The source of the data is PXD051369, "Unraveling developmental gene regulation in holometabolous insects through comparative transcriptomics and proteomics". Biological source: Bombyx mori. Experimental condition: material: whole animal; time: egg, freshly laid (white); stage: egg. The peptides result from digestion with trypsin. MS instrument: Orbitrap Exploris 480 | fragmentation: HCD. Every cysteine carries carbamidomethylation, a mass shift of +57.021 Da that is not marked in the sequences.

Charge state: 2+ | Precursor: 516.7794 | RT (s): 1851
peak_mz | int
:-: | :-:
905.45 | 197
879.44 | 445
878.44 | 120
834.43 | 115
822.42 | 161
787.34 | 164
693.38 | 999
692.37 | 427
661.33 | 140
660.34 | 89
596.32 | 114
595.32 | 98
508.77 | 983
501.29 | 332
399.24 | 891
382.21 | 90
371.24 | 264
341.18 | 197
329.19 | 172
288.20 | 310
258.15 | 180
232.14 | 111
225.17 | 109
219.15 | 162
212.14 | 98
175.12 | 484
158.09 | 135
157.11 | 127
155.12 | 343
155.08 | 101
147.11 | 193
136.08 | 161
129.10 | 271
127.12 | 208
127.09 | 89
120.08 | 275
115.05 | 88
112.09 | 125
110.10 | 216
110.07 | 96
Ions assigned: y1 +R 175.12, y5 595.32, y6 +P 692.37, y8 +GE 878.44, b1 +(+26)-K 155.12, b2 +G 212.14, b3 +E 341.18, y1-H2O 157.11, y1-NH3 158.09, a1 127.12, R-NH3 immonium 112.09, Y immonium 136.08
Hits: {"(+26)-KGEPGVYTR": "85%", "something unlisted": "15%"}
Intensity explained: 26% | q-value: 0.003 | Residues the ladder does not order: G5-T8